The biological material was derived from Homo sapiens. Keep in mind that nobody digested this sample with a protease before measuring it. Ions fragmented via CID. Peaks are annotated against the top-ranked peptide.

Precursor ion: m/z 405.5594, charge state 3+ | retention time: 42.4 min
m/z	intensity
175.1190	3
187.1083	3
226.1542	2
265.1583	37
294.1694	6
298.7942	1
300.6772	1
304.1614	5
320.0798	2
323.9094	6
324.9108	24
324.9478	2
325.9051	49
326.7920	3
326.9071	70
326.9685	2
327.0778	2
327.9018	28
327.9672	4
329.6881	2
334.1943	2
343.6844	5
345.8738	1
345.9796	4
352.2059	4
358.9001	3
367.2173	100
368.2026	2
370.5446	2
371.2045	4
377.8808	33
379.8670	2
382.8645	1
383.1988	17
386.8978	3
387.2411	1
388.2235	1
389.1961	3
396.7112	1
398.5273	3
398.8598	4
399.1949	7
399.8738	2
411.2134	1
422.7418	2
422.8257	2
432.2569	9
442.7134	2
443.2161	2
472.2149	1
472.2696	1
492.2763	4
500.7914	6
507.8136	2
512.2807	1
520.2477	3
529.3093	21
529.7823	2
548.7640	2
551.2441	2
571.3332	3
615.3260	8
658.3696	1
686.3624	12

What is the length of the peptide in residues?
Number of residues: 10.

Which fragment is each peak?
- 175.1190: y(1)
- 187.1083: a(2)
- 265.1583: y(4)^2
- 300.6772: y(5)^2
- 304.1614: y(2)
- 334.1943: y(8)^3
- 343.6844: b(6)^2
- 367.2173: y(9)^3
- 371.2045: b(3)
- 422.7418: y(7)^2
- 432.2569: y(3)
- 472.2696: internal-RPFA
- 492.2763: y(8)-17^2
- 500.7914: y(8)^2
- 512.2807: y(4)-17
- 529.3093: y(4)
- 615.3260: b(5)
- 658.3696: a(6)
- 686.3624: b(6)

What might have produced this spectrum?
DVRPFAPKER
Confidence: 0.99